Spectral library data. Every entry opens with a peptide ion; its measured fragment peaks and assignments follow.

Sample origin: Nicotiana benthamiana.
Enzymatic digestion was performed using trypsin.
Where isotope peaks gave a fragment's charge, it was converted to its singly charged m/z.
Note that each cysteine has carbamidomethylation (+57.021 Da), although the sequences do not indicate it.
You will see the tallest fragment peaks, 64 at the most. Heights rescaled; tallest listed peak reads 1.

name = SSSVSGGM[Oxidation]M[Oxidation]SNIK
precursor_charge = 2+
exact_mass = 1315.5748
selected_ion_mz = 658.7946
m/z	height	assignment
102.055	0.035
110.072	0.087
129.066	0.066
129.102	0.103	y1-H2O
130.086	0.045	y1-NH3
136.076	0.050
141.102	0.038
145.061	0.022	SG internal
147.076	0.117	a2
147.113	0.150	y1
157.061	0.074	b2-H2O
159.113	0.239	SV-CO internal
171.113	0.034
175.071	0.148	b2
175.119	0.054
187.108	0.146	SV internal
198.087	0.021
199.071	0.020
199.108	0.023
216.098	0.025
221.103	0.020
226.082	0.225
244.093	0.706	b3-H2O
246.156	0.025
256.129	0.092	SSV-H2O internal
260.197	0.051	y2
262.103	0.185	b3
274.139	0.062	SSV internal
288.203	0.046
297.156	0.037	SNI-H2O internal
313.114	0.038
315.166	0.125	SNI internal
325.151	0.045
331.125	0.025
333.177	0.070	a4
343.161	0.251	b4-H2O
361.171	0.047	b4
370.136	0.029
374.239	0.038	y3
412.183	0.051
430.193	0.032	b5-H2O
448.204	0.025	b5
461.271	0.056	y4
560.279	0.059
608.307	0.061	y5
741.387	0.034
746.313	0.021
748.365	0.072	y7-CH4SO
755.342	0.034	y6
805.388	0.274	y8-CH4SO
810.312	0.028
812.365	0.107	y7
828.422	0.135
869.386	0.408	y8
874.409	0.039
892.420	0.634	y9-CH4SO
938.407	0.059	y9-H2O
956.418	1.000	y9
991.488	0.058	y10-CH4SO
1055.485	0.060	y10
1060.509	0.033
1078.519	0.040	y11-CH4SO
1124.507	0.083	y11-H2O
1142.517	0.041	y11
Est. probability: 99%